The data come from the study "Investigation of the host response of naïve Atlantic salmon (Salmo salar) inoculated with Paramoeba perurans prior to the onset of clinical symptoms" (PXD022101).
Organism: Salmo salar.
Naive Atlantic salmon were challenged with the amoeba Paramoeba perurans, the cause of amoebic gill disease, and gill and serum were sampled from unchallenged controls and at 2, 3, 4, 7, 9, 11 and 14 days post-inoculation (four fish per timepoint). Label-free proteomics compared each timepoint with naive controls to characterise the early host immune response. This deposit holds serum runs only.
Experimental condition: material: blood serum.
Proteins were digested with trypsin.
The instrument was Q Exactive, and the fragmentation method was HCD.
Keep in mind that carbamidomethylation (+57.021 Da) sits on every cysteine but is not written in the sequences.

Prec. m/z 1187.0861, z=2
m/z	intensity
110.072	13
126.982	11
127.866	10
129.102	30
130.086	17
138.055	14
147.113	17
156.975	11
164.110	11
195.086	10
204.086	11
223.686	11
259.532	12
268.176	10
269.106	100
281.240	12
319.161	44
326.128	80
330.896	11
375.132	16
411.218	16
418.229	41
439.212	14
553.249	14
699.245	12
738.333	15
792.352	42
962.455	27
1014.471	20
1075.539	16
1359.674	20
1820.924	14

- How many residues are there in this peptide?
  The peptide is 22 residues long.

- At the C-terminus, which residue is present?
  K, that is, lysine.

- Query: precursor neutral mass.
  By the relation M = (m/z − 1.00728) × 2, M is 2372.158 Da.

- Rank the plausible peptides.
  MHGINGQLYGNLLGLNMEVGDK, 0.99

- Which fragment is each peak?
  y1 +K = 147.113, y3 +GD = 319.161, y4 +V = 418.229, y7 +NME = 792.352, y9 +GL = 962.455, y10 +L = 1075.539, y13 +GNL = 1359.674, y17 = 1820.924, b2 +MH = 269.106, b3 +G = 326.128, b4 +I = 439.212, b5 +N = 553.249, b7 +GQ = 738.333, b9 +LY = 1014.471, y1-H2O = 129.102, y1-NH3 = 130.086, a4 = 411.218, internal HG = 195.086, internal NME = 375.132, Imm-H = 110.072

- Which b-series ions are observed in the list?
  b2, b3, b4, b5, b7 and b9.

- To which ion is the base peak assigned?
  At m/z 269.106: b2, corresponding to the first 2 residues (MH), charge 1+.